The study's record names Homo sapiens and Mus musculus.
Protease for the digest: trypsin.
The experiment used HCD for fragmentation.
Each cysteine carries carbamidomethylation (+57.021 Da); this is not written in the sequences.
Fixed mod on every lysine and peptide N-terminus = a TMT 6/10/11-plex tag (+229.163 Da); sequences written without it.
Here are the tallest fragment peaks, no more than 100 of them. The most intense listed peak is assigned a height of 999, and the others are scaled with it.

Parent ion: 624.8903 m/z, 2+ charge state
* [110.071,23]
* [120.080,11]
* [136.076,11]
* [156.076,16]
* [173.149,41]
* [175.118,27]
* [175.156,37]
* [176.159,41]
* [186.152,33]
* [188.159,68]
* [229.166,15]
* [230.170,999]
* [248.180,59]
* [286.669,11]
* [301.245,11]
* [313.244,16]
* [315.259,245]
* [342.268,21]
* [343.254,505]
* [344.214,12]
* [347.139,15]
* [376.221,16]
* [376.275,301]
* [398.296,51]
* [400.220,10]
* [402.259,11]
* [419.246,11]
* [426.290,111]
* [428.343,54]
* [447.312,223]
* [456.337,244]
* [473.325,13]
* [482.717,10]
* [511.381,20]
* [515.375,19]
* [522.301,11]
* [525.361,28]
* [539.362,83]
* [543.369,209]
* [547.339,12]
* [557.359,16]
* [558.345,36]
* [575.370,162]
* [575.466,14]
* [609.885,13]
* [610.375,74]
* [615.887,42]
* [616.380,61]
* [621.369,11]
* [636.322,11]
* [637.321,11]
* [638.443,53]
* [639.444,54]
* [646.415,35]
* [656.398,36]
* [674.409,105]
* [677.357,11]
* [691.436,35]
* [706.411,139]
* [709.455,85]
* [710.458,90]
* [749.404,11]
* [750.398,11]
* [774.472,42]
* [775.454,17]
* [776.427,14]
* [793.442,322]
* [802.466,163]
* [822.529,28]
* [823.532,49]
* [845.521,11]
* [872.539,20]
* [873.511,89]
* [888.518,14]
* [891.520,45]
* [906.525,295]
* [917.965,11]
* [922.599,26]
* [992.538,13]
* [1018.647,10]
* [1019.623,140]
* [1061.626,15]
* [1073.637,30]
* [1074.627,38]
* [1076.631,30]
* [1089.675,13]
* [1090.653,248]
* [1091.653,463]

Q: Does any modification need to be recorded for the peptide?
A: No modification to report.

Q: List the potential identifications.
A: LLSMQAK
Match confidence: 99%

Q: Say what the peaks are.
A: intact tag (230.170); a1 (315.259); b1 (343.254); int SMQ (347.139); y1 (376.275); a2 (428.343); y2 (447.312); b2 (456.337); a3 (515.375); b3-H2O (525.361); b3 (543.369); y3-H2O (557.359); y3-NH3 (558.345); y3 (575.370); prec-H2O++ (615.887); prec-NH3++ (616.380); a4 (646.415); b4-H2O (656.398); b4 (674.409); y4 (706.411); a5 (774.472); y5 (793.442); b5 (802.466); b6 (873.511); y6-H2O (888.518); y6 (906.525)